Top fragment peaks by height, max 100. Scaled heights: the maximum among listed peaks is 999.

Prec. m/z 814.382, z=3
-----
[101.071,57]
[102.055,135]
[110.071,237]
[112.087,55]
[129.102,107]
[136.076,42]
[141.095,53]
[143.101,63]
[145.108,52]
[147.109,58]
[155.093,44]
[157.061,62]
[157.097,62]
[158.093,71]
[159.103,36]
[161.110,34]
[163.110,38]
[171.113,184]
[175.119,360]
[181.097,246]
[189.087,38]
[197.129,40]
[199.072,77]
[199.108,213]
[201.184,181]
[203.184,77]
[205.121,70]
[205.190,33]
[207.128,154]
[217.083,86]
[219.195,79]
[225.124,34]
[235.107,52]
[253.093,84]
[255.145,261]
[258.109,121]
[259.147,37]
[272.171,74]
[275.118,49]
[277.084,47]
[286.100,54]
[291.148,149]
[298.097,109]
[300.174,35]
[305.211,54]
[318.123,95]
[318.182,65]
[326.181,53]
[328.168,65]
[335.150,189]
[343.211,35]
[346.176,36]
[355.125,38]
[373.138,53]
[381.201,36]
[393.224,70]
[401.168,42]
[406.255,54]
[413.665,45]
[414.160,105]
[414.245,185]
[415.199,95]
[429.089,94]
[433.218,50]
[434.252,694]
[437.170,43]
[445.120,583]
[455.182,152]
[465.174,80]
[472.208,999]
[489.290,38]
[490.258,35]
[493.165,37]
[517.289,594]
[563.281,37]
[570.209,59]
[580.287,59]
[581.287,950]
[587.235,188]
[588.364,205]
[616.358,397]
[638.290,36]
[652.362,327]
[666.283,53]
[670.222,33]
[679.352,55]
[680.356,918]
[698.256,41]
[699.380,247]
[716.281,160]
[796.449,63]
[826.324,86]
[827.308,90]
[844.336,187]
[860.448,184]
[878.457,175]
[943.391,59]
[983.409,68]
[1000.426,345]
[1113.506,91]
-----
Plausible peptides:
1. [+304.2054]-EM[+15.9949]VPTFSSEIGVQEDHC[+57.0215]R - 99%
PTMs: an iTRAQ 8-plex tag on the N-terminus, oxidation on M2 and carbamidomethylation on C17 | Formula: C95[13C]7H161N28[15N]O36S2 | Share of listed intensity explained: 71% | Cleavages seen: 13 of 17 | From protein: Kinesin family member 23 (Kif23, A0A8I6GJ20) | Protein positions: 830-847 | Residues the ladder does not order: P4-T5, F6-E9
Peak labels: 472.208: y(3), 581.287: b(2), 680.356: b(3), 434.252: b(1), 517.289: b(2)-CH4SO, 616.358: b(3)-CH4SO, 175.119: y(1), 1000.426: y(8), 652.362: a(3), 181.097: int PT-H2O, 110.071: immonium H, 199.108: int PT, 335.150: y(2), 587.235: y(4), 844.336: y(6), 171.113: int IG, 860.448: b(5)-H2O, 878.457: b(5), 716.281: y(5), 455.182: y(3)-NH3, 102.055: immonium E, 258.109: int QE, 298.097: int HC[+57.0215], 129.102: int GV-CO, 414.160: y(6)-NH3^2, 318.123: y(2)-NH3, 1113.506: y(9), 827.308: y(6)-NH3, 826.324: y(6)-H2O, 217.083: int SE, 253.093: int DH, 199.072: int SE-H2O, 158.093: y(1)-NH3, 983.409: y(8)-NH3, 328.168: int PTF-H2O, 157.097: int GV, 570.209: y(4)-NH3, 943.391: y(7), 101.071: immonium Q, 112.087: immonium R-NH3, 406.255: a(1), 305.211: whole tag, 373.138: int QED, 235.107: int FS, 413.665: y(6)-H2O^2, 698.256: y(5)-H2O, 197.129: int VP, 189.087: int SE-CO, 355.125: int QED-H2O, 563.281: b(2)-H2O, 346.176: int PTF

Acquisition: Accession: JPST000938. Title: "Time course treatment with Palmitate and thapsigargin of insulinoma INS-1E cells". Biological source: Rattus rattus. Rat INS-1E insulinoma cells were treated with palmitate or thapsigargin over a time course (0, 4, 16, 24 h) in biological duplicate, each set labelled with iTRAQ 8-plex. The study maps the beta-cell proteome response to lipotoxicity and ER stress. The proteins underwent trypsin digestion. The instrument was LTQ Orbitrap Velos, and the fragmentation method was HCD.